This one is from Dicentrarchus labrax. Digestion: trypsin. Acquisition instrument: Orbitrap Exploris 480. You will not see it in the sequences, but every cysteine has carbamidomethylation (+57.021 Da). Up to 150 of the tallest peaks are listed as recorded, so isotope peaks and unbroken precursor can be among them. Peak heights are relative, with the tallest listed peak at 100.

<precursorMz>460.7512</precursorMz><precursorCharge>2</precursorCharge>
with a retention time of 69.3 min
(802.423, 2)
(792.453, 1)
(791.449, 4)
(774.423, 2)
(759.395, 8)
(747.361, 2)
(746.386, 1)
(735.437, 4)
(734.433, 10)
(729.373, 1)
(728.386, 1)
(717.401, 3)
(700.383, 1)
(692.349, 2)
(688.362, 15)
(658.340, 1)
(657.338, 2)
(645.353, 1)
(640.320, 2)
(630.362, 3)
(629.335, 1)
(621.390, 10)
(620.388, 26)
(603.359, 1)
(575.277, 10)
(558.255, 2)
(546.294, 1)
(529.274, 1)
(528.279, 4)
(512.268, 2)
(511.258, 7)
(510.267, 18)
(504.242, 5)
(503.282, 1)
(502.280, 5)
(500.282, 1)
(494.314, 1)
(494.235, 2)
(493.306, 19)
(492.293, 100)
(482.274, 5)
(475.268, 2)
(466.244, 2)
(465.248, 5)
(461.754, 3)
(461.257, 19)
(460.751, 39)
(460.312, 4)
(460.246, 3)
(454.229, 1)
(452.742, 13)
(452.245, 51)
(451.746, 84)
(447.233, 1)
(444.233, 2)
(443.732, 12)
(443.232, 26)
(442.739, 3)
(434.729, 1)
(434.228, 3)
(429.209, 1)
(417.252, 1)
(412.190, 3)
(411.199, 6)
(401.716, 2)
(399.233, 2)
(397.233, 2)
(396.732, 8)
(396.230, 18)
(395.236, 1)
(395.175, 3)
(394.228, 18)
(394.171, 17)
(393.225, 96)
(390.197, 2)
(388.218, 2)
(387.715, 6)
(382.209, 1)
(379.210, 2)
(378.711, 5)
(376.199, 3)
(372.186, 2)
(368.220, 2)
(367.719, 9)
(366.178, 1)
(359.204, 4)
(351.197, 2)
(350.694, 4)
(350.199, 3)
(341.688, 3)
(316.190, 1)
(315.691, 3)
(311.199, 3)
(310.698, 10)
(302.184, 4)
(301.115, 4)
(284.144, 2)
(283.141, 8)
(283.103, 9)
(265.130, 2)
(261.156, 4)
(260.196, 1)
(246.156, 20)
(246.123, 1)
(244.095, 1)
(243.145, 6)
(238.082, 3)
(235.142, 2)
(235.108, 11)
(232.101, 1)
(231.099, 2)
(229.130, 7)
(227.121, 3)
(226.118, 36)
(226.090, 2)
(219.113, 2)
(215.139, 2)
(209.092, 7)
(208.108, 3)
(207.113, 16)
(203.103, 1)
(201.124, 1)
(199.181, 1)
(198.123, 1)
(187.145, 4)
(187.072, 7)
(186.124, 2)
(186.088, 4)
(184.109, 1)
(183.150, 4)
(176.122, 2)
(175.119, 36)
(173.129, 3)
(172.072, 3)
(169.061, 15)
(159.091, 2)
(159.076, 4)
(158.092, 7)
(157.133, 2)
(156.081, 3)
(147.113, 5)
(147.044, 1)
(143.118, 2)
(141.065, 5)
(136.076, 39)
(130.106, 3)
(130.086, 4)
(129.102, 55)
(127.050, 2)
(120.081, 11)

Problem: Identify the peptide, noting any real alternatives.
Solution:
1. EGNKVFAR - high

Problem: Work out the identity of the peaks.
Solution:
492.293 → y(4)
393.225 → y(3)
451.746 → prec-H2O++
452.245 → prec-H2O++ M+1
460.751 → prec++
175.119 → y(1)
620.388 → y(5)
246.156 → y(2)
461.257 → prec++ M+1
510.267 → b(5)-H2O
396.230 → y(7)++
394.228 → y(3) M+1
169.061 → b(2)-H2O
452.742 → prec-H2O++ M+2
120.081 → Imm-F
734.433 → y(6)
310.698 → y(5)++
621.390 → y(5) M+1
283.103 → b(3)-H2O
367.719 → y(6)++
396.732 → y(7)++ M+1
158.092 → y(1)-NH3
187.072 → b(2)
229.130 → y(2)-NH3
243.145 → int(NK)
411.199 → b(4)-H2O
387.715 → y(7)-NH3++
735.437 → y(6) M+1
359.204 → y(6)-NH3++
791.449 → y(7)
528.279 → b(5)
159.076 → a(2)
302.184 → y(5)-NH3++
301.115 → b(3)
311.199 → y(5)++ M+1
376.199 → y(3)-NH3
172.072 → int(GN)
717.401 → y(6)-NH3
368.220 → y(6)++ M+1
657.338 → b(6)-H2O
388.218 → y(7)-NH3++ M+1
219.113 → int(FA)
397.233 → y(7)++ M+2
176.122 → y(1) M+1
399.233 → int(GNKV)
475.268 → y(4)-NH3
774.423 → y(7)-NH3
658.340 → b(6)-H2O M+1
429.209 → b(4)
792.453 → y(7) M+1
746.386 → b(7)
603.359 → y(5)-NH3
500.282 → a(5)

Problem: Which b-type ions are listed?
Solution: b2, b3, b4, b5 and b7.

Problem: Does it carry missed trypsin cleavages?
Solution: The missed-cleavage count is 1, with no cut after K4.